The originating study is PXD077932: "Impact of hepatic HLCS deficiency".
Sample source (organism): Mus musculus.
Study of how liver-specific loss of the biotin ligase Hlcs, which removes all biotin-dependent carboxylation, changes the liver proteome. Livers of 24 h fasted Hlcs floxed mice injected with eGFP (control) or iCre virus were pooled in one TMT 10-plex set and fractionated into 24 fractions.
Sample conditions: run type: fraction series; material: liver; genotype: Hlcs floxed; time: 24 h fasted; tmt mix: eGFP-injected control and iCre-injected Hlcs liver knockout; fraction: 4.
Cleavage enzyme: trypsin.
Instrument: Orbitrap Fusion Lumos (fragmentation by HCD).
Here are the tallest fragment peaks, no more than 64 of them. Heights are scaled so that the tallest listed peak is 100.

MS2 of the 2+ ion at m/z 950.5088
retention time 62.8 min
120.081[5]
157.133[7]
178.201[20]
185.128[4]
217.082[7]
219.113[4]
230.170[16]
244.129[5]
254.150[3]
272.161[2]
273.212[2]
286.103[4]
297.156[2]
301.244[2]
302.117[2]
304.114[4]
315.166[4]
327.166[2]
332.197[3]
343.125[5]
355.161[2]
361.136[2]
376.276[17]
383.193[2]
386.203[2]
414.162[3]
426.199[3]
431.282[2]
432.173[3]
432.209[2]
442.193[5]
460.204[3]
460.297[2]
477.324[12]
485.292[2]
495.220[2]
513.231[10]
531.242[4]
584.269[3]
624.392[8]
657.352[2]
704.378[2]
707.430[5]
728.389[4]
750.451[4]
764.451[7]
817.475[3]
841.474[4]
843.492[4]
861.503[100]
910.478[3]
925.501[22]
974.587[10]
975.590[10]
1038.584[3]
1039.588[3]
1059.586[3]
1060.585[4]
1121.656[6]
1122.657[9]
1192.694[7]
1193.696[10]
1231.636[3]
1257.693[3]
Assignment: AISESGVAFIPGM[+15.9949]FTK[+229.1629] (60%); else AISESGVAFIP[+15.9949]GMFTK[+229.1629] (25%)
Protein: Carboxylesterase 1F (Ces1f, Q91WU0)
Position in protein: 243-258
Protein's organism: Mus musculus
Observed mass: 1899.003 Da
Annotation, taking the likeliest candidate: y(1) 376.28, y(2) 477.32, y(3) 624.39, y(6) 925.50, y(7) 1038.58, b(2) 185.13, b(3) 272.16, y(2)-NH3 460.30, y(4)-CH4SO 707.43, y(5)-CH4SO 764.45, y(6)-CH4SO 861.50, y(7)-CH4SO 974.59, y(8)-CH4SO 1121.66, y(9)-CH4SO 1192.69, b(3)-H2O 254.15, b(4)-H2O 383.19, a(2) 157.13, int(SGV) 244.13, int(SES-H2O) 286.10, int(PGM[+15.9949]) 302.12, int(SES) 304.11, int(SGVA) 315.17, int(AFI) 332.20, int(SESG) 361.14, immonium F 120.08, tag ion 230.17, y(7)-CH4SO 13C 975.59, y(7) 13C 1039.59, y(9)-CH4SO 13C 1193.70